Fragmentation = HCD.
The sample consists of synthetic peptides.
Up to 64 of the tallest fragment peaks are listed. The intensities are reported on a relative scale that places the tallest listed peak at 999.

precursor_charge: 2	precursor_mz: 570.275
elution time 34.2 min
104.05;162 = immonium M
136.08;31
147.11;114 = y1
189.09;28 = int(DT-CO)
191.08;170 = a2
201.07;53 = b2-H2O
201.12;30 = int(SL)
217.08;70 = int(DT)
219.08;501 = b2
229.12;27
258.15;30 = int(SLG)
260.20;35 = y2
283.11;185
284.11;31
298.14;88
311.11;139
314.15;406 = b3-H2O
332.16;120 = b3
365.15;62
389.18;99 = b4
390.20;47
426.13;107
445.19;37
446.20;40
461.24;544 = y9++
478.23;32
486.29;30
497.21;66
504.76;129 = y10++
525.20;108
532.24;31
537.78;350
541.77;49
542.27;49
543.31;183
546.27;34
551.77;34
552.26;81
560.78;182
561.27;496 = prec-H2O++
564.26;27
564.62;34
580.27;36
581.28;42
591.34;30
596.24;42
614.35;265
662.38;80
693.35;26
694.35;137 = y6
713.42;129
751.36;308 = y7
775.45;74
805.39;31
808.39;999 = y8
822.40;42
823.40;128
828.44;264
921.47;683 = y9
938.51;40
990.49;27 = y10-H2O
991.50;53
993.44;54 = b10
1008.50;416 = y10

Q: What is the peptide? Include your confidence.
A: MSLGGSDTMLK
Estimated probability: 99%

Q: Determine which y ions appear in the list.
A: y1, y2, y6, y7, y8, y9 and y10.

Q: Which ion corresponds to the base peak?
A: mz=808.39; ion=y8; description=the last 8 residues (GGSDTMLK), charge 1+

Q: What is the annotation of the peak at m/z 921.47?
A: m/z 921.47 represents y9, namely the last 9 residues (LGGSDTMLK), charge 1+.

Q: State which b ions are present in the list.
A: b2, b3, b4 and b10.